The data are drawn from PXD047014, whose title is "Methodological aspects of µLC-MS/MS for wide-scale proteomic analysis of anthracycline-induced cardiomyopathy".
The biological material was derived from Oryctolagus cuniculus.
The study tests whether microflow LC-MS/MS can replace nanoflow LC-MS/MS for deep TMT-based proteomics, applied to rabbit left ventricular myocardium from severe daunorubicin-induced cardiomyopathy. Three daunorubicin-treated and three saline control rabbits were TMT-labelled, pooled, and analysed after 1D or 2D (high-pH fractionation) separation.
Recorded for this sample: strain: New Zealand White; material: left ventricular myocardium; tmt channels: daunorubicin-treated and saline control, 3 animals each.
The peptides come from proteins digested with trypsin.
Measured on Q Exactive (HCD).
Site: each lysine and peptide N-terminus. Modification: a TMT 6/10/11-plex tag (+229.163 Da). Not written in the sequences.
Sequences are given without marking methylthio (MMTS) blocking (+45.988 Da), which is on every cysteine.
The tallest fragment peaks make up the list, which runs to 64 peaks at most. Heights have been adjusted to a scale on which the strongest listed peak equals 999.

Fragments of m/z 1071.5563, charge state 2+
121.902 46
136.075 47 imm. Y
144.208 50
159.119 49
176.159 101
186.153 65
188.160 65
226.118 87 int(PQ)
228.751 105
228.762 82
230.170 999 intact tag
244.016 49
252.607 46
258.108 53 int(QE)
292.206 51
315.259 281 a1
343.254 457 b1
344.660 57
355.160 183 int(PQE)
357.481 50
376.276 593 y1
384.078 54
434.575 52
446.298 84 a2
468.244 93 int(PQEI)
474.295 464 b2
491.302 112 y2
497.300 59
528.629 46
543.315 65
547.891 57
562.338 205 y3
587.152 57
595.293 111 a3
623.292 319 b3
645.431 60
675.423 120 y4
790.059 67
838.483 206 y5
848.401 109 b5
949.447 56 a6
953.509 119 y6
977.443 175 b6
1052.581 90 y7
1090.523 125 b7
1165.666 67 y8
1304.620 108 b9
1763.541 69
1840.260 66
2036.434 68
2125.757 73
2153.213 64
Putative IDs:
1. LMCPQEIVDYIADK (99%)
Molecular formula: C89[13C]8H158N18[15N]2O27S3 | Calculated monoisotopic mass: 2141.0977 Da | Bonds covered: 12 of 13 | Protein match: Acyl carrier protein (NDUFAB1, G1SV75) | Residues: 138-151 | Taxon: Oryctolagus cuniculus | Neutral mass: 2141.098 Da | Order not fixed by the main ion series: P4-Q5